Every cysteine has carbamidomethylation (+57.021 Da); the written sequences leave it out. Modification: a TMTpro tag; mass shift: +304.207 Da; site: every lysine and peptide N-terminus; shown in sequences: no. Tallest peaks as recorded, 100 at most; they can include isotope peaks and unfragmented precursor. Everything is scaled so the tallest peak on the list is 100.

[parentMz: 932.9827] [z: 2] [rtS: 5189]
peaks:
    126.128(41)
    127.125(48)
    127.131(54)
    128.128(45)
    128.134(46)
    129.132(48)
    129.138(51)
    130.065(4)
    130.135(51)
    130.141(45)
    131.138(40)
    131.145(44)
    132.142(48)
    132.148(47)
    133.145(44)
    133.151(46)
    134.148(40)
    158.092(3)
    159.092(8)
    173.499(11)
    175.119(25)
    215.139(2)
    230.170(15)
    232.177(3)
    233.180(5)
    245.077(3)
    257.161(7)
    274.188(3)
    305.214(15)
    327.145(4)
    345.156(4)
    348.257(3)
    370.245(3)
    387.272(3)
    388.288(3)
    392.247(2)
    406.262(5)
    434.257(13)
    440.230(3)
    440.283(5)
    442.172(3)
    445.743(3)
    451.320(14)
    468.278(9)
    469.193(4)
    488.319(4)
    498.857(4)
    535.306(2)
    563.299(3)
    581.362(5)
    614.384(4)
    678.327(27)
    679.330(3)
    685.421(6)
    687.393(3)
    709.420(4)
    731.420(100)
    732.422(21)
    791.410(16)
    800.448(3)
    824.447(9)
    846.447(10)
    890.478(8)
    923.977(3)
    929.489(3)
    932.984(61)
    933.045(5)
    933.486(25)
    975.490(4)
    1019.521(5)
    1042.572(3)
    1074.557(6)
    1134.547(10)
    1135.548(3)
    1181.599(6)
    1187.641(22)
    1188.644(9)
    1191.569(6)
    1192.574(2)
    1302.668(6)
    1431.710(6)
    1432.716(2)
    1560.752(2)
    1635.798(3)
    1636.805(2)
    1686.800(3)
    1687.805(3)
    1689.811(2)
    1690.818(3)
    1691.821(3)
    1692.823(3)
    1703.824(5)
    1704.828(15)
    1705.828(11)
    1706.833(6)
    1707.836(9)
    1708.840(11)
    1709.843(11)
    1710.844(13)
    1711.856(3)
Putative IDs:
1. EEDIVEDGWTIVR (99%)
Molecular formula: C76[13C]7H130N18[15N]2O28; Cleavages seen: 12 of 12; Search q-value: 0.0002; Measured neutral mass: 1863.951 Da
Annotated peaks:
* 731.420 = y6
* 932.984 = prec(2+)
* 127.131 = reporter
* 129.138 = reporter
* 130.135 = reporter
* 129.132 = reporter
* 127.125 = reporter
* 132.142 = reporter
* 132.148 = reporter
* 128.134 = reporter
* 133.151 = reporter
* 128.128 = reporter
* 130.141 = reporter
* 131.145 = reporter
* 133.145 = reporter
* 126.128 = reporter
* 134.148 = reporter
* 131.138 = reporter
* 678.327 = b3
* 933.486 = prec(2+) isotope
* 175.119 = y1
* 1187.641 = y10
* 732.422 = y6 isotope
* 791.410 = b4
* 305.214 = intact tag
* 434.257 = b1
* 1134.547 = b7
* 846.447 = y7
* 1188.644 = y10 isotope
* 890.478 = b5
* 159.092 = imm. W
* 257.161 = y2-NH3
* 1431.710 = y12
* 1302.668 = y11
* 1074.557 = y9
* 1191.569 = b8
* 406.262 = a1
* 1019.521 = b6
* 345.156 = int. GWT
* 488.319 = y4
* 327.145 = int. GWT-H2O
* 975.490 = y8
* 387.272 = y3
* 563.299 = b2
* 158.092 = y1-NH3
* 245.077 = int. ED
* 370.245 = y3-NH3
* 274.188 = y2
* 679.330 = b3 isotope
* 1135.548 = b7 isotope
* 923.977 = prec-H2O(2+)
* 215.139 = int. TI
* 535.306 = a2
* 1432.716 = y12 isotope
* 1192.574 = b8 isotope

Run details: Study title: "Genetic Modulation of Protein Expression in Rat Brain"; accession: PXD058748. Source organism: Rattus norvegicus. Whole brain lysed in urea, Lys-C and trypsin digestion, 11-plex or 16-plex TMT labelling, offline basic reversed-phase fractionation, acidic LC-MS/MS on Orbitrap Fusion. Sample details: material: whole brain. Cleaved with trypsin. Data were collected with HCD fragmentation on Orbitrap Fusion.